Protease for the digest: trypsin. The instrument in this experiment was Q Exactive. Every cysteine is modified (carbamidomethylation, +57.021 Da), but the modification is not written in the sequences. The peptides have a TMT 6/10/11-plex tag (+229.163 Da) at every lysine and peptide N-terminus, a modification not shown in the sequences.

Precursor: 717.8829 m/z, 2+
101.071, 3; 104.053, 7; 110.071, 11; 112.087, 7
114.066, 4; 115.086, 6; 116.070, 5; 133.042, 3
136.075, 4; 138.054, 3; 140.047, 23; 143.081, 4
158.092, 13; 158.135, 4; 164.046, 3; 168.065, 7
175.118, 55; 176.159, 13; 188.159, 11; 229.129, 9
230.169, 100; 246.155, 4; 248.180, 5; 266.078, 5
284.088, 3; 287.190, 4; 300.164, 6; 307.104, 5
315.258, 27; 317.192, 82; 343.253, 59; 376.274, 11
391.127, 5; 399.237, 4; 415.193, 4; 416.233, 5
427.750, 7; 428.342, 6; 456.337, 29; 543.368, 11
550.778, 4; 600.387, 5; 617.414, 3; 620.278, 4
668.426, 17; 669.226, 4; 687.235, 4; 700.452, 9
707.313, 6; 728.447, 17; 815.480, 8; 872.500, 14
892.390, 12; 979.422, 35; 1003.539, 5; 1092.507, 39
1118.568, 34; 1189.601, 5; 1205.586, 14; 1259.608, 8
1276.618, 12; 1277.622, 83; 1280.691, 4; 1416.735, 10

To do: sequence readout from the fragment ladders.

Precursor neutral mass is 1433.751 Da (m/z 717.8829, charge state 2+).

y series read C-terminus first; origin at water plus a proton (19.018):
y1 175.118: +156.100 = R
y2 246.155: +71.037 = A
y3 317.192: +71.037 = A
y 620.278: +303.086 = a gap, left open
y 707.313: +87.035 = S
y 892.390: +185.077 = a gap that may be A + N, or G + Q (this step gives no order)
y 979.422: +87.032 = S
y 1092.507: +113.085 = L/I
Beyond the last y ion, up to the whole peptide (MH+): 342.25 = L/I with the terminal +229.16

b ladder as read from the N-terminus, with a proton (1.007) as the base:
b1 343.253: +342.246 = L/I with the terminal +229.16
b2 456.337: +113.084 = L/I
b3 543.368: +87.031 = S
b4 600.387: +57.019 = G
b5 728.447: +128.060 = Q
b6 815.480: +87.033 = S
b7 872.500: +57.020 = G
b8 1003.539: +131.039 = M
b9 1118.568: +115.029 = D
b10 1189.601: +71.033 = A
Step from the last b ion to MH+ less water: 227.15 = a gap that may be A + R, or L/I + N, or Q + V (this step gives no order)

The peptide assignment is LISGQSGMDAAR, for which the calculated mass is 1433.750 Da. Caveat: nothing in these steps tells L from I.

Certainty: 99%
Fragment ions:
175.118 → y1
246.155 → y2
317.192 → y3
620.278 → y6
707.313 → y7
892.390 → y9
979.422 → y10
1092.507 → y11
343.253 → b1
456.337 → b2
543.368 → b3
600.387 → b4
728.447 → b5
815.480 → b6
872.500 → b7
1003.539 → b8
1118.568 → b9
1189.601 → b10
158.092 → y1-NH3
229.129 → y2-NH3
300.164 → y3-NH3
415.193 → y4-NH3
315.258 → a1
428.342 → a2
700.452 → a5
115.086 → internal-AA-CO
143.081 → internal-AA
391.127 → internal-SGMD
101.071 → immonium Q
104.053 → immonium M
112.087 → immonium R-NH3
230.169 → whole tag